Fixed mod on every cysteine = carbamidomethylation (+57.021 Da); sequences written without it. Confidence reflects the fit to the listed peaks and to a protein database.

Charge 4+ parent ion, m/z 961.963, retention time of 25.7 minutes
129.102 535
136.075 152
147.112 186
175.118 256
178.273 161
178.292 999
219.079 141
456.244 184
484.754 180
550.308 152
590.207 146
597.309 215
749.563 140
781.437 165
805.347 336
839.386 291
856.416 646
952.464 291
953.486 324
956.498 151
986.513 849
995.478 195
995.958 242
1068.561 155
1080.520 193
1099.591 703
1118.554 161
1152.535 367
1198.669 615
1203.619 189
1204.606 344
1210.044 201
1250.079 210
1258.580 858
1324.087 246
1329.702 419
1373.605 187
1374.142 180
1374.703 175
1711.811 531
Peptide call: RVLECLASGIVMPDGSGIYDPCEKEATDAIGHLDR (confidence 90%)
Theoretical neutral mass: 3843.8230 Da
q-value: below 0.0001
Protein match: Interleukin enhancer-binding factor 3 (Ilf3, Q9Z1X4)
Protein positions: 274-308
Protein's organism: Mus musculus
Stretches of unproven order: R1-G9, G15-S16, G17-D20, P21-E25, A26-D28, A29-I30, G31-D34
Identified fragments: imm Y 136.075, y1 175.118, b8-H2O^2 456.244, b9-H2O^2 484.754, b10^2 550.308, y5 597.309, y7 781.437, y23^3 839.386, y15^2 856.416, b9 986.513, y10 1068.561, y19^2 1080.520, b10 1099.591, y21^2 1152.535, b11 1198.669, y22^2 1210.044, y23-NH3^2 1250.079, y23^2 1258.580, y24^2 1324.087, b12 1329.702, y25^2 1373.605, y15 1711.811

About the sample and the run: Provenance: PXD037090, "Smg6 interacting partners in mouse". Biological source: Mus musculus. Adult mouse testis lysate in nondenaturing buffer; IP with anti-SMG6, anti-SMG7 or rabbit IgG on Dynabeads Protein G; washed; nanoLC (C18, 30 min gradient) Orbitrap MS with HCD data-dependent acquisition. Sample conditions: material: chromatoid body from testis; genotype: control (Smg6 floxed, Ngn3-Cre negative); extract: DDX4 immunoprecipitation (chromatoid body isolation). The sample was digested using trypsin. Which instrument and fragmentation? LTQ Orbitrap Elite and HCD.